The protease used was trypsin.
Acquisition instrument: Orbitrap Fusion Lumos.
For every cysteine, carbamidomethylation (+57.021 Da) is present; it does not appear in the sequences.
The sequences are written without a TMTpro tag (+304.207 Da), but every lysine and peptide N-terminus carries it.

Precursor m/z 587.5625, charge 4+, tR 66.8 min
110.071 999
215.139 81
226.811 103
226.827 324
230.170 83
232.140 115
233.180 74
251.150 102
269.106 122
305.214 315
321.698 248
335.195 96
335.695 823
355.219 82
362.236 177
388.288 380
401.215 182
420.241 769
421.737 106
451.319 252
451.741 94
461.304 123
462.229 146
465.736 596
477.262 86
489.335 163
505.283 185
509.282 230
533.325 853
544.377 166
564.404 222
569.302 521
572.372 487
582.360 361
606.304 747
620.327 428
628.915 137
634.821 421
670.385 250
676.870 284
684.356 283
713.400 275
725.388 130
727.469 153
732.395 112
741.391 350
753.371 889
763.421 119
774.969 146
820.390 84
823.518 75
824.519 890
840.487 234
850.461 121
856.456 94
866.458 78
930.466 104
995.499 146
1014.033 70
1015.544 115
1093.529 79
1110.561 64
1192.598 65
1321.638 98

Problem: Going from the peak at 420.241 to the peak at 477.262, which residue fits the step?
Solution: Difference 57.021, in line with glycine (G) (residue mass 57.021).

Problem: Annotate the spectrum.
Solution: 232.140: y2, 305.214: tag ion, 420.241: b1, 462.229: y4, 477.262: b2, 505.283: y6^2, 606.304: b3, 620.327: y8^2, 676.870: y9^2, 741.391: y10^2, 753.371: b4, 866.458: b5, 995.499: b6, 1192.598: b8-17, 1321.638: b9-17

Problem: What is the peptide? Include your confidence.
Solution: N(+0.98)GEFIEITEKDTEGR
Certainty: 0.99
Runners-up: -

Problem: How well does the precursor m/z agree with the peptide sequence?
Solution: With a calculated m/z of 587.5623, the error comes to +0.4 ppm.

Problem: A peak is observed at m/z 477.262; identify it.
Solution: The ion b2 accounts for m/z 477.262: the first 2 residues (NG), charge 1+.